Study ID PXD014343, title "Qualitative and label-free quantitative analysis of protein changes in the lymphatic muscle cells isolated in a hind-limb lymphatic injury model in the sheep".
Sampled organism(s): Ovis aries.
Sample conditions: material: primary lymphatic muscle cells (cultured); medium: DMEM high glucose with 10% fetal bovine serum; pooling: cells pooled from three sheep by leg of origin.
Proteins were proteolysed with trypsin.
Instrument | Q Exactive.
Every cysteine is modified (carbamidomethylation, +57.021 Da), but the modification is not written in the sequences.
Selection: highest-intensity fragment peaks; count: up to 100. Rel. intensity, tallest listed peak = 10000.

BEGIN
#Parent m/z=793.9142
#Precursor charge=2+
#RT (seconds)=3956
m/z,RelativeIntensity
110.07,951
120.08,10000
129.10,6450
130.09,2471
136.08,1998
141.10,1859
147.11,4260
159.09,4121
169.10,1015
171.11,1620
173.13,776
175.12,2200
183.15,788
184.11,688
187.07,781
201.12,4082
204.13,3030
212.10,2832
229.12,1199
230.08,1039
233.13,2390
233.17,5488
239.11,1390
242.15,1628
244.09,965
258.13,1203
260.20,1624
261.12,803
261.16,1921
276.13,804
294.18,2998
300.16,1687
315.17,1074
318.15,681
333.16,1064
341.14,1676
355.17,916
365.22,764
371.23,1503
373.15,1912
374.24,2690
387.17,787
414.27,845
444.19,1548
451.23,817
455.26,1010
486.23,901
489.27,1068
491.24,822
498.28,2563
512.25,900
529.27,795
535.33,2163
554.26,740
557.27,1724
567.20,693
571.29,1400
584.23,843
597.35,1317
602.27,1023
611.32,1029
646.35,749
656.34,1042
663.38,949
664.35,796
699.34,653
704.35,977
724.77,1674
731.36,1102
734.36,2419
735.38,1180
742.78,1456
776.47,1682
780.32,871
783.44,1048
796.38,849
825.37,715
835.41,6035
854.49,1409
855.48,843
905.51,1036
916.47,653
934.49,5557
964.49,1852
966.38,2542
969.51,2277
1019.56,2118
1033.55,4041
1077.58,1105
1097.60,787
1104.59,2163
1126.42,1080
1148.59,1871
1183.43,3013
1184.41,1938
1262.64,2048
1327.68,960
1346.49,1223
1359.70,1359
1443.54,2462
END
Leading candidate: FINDKDASVVGFFK, confident, 99%
Elemental formula: C75H111N17O21
Theoretical neutral mass: 1585.8140 Da
Precursor mass error: -0.1 ppm
Matched intensity: 25%
Bond coverage: 9 of 13
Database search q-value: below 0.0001
Residues whose order the peaks leave open: F1-I2, N3-D4, S8-V9, G11-F12
Annotation: 120.08 (immonium F), 129.10 (y1-H2O), 130.09 (y1-NH3), 147.11 (y1), 233.17 (a2), 261.16 (b2), 294.18 (y2), 315.17 (internal KDA), 451.23 (internal VGFF), 498.28 (y4), 597.35 (y5), 783.44 (y7), 854.49 (y8), 969.51 (y9), 1097.60 (y10)